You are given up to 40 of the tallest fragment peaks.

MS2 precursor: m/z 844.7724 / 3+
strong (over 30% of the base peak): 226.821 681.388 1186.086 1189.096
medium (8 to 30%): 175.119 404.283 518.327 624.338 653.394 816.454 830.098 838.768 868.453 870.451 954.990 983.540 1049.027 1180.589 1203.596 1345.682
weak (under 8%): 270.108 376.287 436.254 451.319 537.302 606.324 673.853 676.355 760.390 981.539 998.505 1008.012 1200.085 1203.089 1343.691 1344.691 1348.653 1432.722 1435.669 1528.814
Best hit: no peptide assigned

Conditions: The protease used was trypsin. Instrument = Orbitrap Fusion Lumos.